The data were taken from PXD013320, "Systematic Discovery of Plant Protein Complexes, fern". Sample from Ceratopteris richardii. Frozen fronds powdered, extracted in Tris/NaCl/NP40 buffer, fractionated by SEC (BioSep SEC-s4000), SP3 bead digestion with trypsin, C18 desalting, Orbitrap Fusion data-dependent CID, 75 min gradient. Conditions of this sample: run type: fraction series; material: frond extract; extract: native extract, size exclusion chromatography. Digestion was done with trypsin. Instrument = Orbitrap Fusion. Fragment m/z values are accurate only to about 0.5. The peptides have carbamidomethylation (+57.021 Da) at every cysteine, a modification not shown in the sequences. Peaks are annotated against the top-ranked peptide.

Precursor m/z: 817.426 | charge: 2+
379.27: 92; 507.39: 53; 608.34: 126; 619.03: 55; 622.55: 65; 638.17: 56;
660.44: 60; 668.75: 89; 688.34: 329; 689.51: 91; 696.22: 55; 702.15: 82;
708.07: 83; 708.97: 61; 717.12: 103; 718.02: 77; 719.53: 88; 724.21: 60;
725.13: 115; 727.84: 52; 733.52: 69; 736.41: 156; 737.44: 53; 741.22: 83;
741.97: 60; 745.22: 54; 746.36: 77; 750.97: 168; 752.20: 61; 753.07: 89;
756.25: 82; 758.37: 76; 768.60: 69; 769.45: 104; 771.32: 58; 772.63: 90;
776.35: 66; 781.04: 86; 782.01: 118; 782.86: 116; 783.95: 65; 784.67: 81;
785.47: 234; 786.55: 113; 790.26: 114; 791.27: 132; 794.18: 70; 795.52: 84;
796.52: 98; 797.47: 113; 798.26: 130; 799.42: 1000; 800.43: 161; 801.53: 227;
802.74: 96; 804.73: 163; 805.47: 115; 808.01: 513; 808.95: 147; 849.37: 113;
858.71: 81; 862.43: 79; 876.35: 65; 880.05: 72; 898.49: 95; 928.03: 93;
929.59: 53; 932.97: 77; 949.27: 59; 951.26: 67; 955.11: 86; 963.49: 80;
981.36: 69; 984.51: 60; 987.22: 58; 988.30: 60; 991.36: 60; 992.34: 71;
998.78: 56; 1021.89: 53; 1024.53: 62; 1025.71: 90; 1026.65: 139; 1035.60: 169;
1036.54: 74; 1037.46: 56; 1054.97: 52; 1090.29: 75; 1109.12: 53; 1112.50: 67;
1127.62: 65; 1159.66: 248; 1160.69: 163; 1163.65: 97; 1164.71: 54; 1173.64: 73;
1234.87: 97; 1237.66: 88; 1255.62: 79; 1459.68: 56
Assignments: [(379.27, "y3 +GFR"), (507.39, "y4 +Q"), (608.34, "y5 +T"), (736.41, "y6 +Q"), (849.37, "y7 +L"), (1035.60, "y8 +W"), (1163.65, "y9 +Q"), (785.47, "b7"), (898.49, "b8 +L"), (1026.65, "b9 +Q"), (1127.62, "b10 +T"), (1255.62, "b11 +Q"), (1459.68, "b13 +GF"), (1237.66, "b11-H2O"), (808.01, "precursor-H2O 2+"), (737.44, "y6 iso1"), (786.55, "b7 iso1"), (1036.54, "y8 iso1"), (1164.71, "y9 iso1")]
Assignment: SLQAAQWLQTQGFR, 99%
Mods: none; Formula: C73H112N22O21; Calculated monoisotopic mass: 1632.8372 Da; Share of listed intensity explained: 22%; Cleavages seen: 8 of 13; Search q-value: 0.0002; Taxon: Ceratopteris richardii; Observed mass: 1632.837 Da